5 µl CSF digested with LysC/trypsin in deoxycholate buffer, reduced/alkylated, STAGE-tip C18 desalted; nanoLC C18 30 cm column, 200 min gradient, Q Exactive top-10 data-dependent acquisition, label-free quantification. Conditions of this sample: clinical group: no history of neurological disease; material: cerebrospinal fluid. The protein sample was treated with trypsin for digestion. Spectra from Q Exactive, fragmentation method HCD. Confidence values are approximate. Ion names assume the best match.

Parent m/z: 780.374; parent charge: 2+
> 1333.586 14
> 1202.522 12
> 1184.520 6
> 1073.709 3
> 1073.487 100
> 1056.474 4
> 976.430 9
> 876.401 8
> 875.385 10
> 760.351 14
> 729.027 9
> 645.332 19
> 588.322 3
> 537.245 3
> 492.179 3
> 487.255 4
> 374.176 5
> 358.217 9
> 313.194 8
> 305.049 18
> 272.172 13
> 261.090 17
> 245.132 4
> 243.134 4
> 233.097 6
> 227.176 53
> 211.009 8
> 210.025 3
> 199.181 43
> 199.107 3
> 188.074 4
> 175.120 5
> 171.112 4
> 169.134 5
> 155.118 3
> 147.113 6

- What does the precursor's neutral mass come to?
  1558.733 Da [(m/z − 1.00728) × 2].

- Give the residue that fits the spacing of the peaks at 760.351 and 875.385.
  Difference 115.034, in line with aspartate (D) (residue mass 115.027).

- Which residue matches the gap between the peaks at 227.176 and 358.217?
  A residue mass of 131.040, that of methionine (M), matches the observed gap of 131.041.

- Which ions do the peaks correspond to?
  175.120 [y1+ +R]; 272.172 [y2+ +P]; 645.332 [y6+]; 760.351 [y7+ +D]; 875.385 [y8+ +D]; 976.430 [y9+ +T]; 1073.487 [y10+ +P]; 537.245 [y10++]; 1202.522 [y11+ +E]; 1333.586 [y12+ +M]; 227.176 [b2+ +LL]; 358.217 [b3+ +M]; 487.255 [b4+ +E]; 1056.474 [y10-NH3+]; 1184.520 [y11-H2O+]; 199.181 [a2+]; 171.112 [int. PT-CO]; 199.107 [int. PT]; 233.097 [int. ME-CO]; 245.132 [int. LM]; 261.090 [int. ME]; 374.176 [int. LME]

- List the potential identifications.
  LLMEPTDDGNTTPR (0.99)

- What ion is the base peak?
  That peak, m/z 1073.487, is y10+: the last 10 residues (PTDDGNTTPR), charge 1+.

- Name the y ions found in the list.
  y1, y2, y6, y7, y8, y9, y10, y11 and y12.

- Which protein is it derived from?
  SPARC-like protein 1 (SPARCL1, Q14515, Homo sapiens), residues 320 to 333.

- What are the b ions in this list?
  b2, b3 and b4.